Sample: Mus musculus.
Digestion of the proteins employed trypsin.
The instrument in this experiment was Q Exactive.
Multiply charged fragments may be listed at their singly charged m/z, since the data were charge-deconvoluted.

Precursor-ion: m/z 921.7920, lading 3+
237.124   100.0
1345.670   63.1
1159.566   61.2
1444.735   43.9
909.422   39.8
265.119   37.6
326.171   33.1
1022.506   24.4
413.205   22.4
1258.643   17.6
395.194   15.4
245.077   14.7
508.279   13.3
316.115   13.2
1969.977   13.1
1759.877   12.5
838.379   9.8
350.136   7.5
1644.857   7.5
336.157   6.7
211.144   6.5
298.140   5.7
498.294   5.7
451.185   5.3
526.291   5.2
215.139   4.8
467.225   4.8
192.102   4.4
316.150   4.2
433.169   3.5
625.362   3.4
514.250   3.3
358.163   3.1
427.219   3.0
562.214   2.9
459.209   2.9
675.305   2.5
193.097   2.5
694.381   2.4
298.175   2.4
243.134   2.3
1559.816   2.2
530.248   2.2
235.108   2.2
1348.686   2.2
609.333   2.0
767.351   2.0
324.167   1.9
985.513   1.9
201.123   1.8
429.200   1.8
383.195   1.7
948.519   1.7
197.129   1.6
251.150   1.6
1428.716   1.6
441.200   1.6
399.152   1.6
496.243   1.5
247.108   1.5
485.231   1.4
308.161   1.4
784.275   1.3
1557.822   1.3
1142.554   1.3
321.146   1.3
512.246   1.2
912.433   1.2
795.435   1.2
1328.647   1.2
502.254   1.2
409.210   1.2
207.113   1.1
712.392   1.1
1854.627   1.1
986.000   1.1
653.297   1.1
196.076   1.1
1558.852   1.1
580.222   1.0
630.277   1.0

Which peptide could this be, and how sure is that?
TYADELTPIDSIVSVHIAANWYER
Conf.: high, 99%
Also possible: none

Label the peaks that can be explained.
197.129 internal LT-H2O, 201.123 internal SI, 207.113 internal YA-CO, 211.144 internal PI, 215.139 internal LT, 235.108 internal YA, 237.124 a2, 243.134 internal EL, 245.077 internal DE, 247.108 b2-H2O, 251.150 internal HI, 265.119 b2, 298.140 internal IDS-H2O, 308.161 a3, 316.115 internal ADE, 316.150 internal IDS, 324.167 internal SVH, 326.171 internal PID, 336.157 b3, 350.136 internal YAD, 358.163 internal DEL, 413.205 internal PIDS, 427.219 internal TPID, 429.200 internal ADEL, 433.169 b4-H2O, 451.185 b4, 459.209 internal DELT, 467.225 y3, 526.291 internal PIDSI, 562.214 b5-H2O, 580.222 b5, 653.297 y4, 675.305 b6-H2O, 767.351 y5, 838.379 y6, 909.422 y7, 985.513 y17++, 1022.506 y8, 1142.554 y9-NH3, 1159.566 y9, 1258.643 y10, 1328.647 y11-NH3, 1345.670 y11, 1444.735 y12, 1557.822 y13, 1644.857 y14, 1759.877 y15

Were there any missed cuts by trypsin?
None present.

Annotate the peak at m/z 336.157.
m/z 336.157 = b3; the first 3 residues (TYA), charge 1+.

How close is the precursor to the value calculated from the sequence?
We calculate m/z 921.7923, so the error is -0.4 ppm.

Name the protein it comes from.
NADH dehydrogenase [ubiquinone] iron-sulfur protein 3, mitochondrial (Ndufs3, Q9DCT2), residues 144 to 167.